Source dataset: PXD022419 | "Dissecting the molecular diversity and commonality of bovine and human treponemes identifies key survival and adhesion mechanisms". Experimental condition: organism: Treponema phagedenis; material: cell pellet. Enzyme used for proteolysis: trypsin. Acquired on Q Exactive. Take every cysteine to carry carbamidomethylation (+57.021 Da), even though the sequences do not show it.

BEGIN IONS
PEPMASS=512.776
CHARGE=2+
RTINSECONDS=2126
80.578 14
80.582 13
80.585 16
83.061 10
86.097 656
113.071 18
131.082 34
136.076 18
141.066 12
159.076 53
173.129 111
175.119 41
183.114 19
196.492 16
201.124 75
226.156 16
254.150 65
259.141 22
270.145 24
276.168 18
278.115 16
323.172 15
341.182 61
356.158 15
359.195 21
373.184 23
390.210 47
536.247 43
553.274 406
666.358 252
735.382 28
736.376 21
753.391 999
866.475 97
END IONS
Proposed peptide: ASISIYNTR
Match confidence: 99%
Monoisotopic mass: 1023.5349 Da; Share of listed intensity explained: 95%; Backbone bonds with an ion: 7 of 8; Measured neutral mass: 1023.537 Da
Peak identities: 753.391 (y6) | 86.097 (imm. L/I) | 553.274 (y4) | 666.358 (y5) | 173.129 (internal SI-CO) | 866.475 (y7) | 201.124 (internal SI) | 254.150 (b3-H2O) | 341.182 (b4-H2O) | 159.076 (b2) | 390.210 (y3) | 536.247 (y4-NH3) | 175.119 (y1) | 131.082 (a2) | 735.382 (y6-H2O) | 373.184 (y3-NH3) | 259.141 (y2-NH3) | 359.195 (b4) | 183.114 (internal SI-H2O) | 136.076 (imm. Y) | 276.168 (y2) | 278.115 (internal YN) | 141.066 (b2-H2O)